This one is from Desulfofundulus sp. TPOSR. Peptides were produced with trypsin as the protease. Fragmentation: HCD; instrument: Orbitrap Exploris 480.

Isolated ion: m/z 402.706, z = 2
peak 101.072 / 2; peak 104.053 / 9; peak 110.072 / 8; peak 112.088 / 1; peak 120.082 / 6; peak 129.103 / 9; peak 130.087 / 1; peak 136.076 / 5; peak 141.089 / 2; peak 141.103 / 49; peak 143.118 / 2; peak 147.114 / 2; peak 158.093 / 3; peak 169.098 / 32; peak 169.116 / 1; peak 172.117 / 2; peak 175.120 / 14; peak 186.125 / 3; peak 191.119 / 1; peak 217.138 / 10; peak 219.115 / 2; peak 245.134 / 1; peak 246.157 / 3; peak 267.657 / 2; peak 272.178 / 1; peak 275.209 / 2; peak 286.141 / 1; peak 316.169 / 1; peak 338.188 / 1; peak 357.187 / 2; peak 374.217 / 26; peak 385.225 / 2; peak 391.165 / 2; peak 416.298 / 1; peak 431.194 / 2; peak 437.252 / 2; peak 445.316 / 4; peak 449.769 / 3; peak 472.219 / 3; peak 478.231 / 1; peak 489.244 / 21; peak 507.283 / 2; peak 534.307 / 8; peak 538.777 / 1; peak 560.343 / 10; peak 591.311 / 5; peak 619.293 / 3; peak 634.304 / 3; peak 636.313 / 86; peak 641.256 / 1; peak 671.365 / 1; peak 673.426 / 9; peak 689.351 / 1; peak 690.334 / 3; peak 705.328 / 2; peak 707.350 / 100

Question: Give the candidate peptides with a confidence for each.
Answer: PAFDQAR (almost certain)

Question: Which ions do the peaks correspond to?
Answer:
  175.120 y1
  246.157 y2
  374.217 y3
  489.244 y4
  636.313 y5
  707.350 y6
  169.098 b2
  316.169 b3
  431.194 b4
  158.093 y1-NH3
  357.187 y3-NH3
  472.219 y4-NH3
  619.293 y5-NH3
  141.103 a2
  191.119 AF-CO internal
  219.115 AF internal
  391.165 FDQ internal
  101.072 immonium Q
  112.088 immonium R-NH3
  120.082 immonium F

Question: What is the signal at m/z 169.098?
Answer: m/z 169.098 is identified as b2, representing the first 2 residues (PA), charge 1+.